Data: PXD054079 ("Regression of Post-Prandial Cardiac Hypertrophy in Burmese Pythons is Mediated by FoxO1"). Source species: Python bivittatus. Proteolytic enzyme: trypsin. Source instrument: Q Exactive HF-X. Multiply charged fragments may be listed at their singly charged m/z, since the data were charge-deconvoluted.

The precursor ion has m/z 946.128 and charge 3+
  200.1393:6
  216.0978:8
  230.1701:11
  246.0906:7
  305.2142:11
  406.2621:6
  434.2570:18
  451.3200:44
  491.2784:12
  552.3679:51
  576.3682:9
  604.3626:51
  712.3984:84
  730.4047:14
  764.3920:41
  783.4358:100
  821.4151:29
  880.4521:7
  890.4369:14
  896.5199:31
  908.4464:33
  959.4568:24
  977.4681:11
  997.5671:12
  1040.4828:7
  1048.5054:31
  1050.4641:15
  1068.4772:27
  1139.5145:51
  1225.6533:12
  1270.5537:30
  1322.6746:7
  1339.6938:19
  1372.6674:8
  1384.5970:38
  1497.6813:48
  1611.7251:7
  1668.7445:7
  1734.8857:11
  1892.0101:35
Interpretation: [+304.2071]-EGIC[+57.0215]GSC[+57.0215]AMNINGGNTLAC[+57.0215]TK[+304.2071] (99%)
Molecular formula: C102[13C]14H196N30[15N]4O39S4
Calculated monoisotopic mass: 2835.3633 Da
Bond coverage: 19 of 20
Source protein: Succinate dehydrogenase [ubiquinone] iron-sulfur subunit, mitochondrial (SDHB, A0A9F2R9W7)
Protein positions: 25-45
Observed mass: 2835.362 Da
Residues the ladder does not order: G14-N15
Annotated peaks:
| m/z | ion |
|---|---|
| 783.44 | y4 |
| 712.40 | y3 |
| 604.36 | b3 |
| 552.37 | y2 |
| 1139.51 | b8 |
| 1497.68 | b11 |
| 451.32 | y1 |
| 764.39 | b4 |
| 1384.60 | b10 |
| 908.45 | b6 |
| 896.52 | y5 |
| 1270.55 | b9 |
| 821.42 | b5 |
| 1068.48 | b7 |
| 1339.69 | y10 |
| 434.26 | b1 |
| 1050.46 | b7-H2O |
| 890.44 | b6-H2O |
| 997.57 | y6 |
| 491.28 | b2 |
| 1225.65 | y9 |
| 305.21 | cleaved tag |
| 576.37 | a3 |
| 216.10 | int(NT) |
| 1668.74 | b13 |
| 1322.67 | y10-NH3 |
| 880.45 | a6 |
| 246.09 | int(MN) |
| 1611.73 | b12 |
| 1040.48 | a7 |
| 406.26 | a1 |